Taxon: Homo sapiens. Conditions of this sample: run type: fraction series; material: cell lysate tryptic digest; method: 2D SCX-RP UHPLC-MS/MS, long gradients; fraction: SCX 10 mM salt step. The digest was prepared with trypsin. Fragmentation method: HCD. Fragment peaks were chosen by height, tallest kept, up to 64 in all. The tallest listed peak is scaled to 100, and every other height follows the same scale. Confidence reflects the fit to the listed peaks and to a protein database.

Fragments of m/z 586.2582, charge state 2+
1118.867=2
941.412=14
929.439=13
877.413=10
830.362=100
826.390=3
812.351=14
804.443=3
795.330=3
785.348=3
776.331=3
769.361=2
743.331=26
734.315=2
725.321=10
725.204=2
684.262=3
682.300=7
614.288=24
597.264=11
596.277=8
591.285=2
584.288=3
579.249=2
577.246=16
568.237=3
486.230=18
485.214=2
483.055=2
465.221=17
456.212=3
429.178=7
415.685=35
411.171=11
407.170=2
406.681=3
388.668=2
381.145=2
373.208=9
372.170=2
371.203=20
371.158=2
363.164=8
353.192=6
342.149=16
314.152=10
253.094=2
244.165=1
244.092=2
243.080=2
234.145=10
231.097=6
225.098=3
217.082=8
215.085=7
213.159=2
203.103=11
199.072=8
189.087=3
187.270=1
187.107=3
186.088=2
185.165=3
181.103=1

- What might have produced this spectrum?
  [Gln->pyro-Glu]-QMVSEQDHSK (0.99)

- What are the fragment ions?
  y(2) 234.145, y(3) 371.203, y(4) 486.230, y(5) 614.288, y(6) 743.331, y(6)^2+ 372.170, y(7) 830.362, y(7)^2+ 415.685, y(8) 929.439, y(8)^2+ 465.221, b(2) 243.080, b(3) 342.149, b(4) 429.178, y(3)-18 353.192, y(5)-18 596.277, y(5)-17 597.264, y(6)-18 725.321, y(6)-18^2+ 363.164, y(7)-18 812.351, y(7)-18^2+ 406.681, y(7)-17^2+ 407.170, y(8)-18^2+ 456.212, b(4)-18 411.171, a(2) 215.085, a(3) 314.152, precursor-18^2+ 577.246, int(VS) 187.107, int(SE-28) 189.087, int(SE-18) 199.072, int(SE) 217.082, int(HS) 225.098, int(QD) 244.092, int(DH) 253.094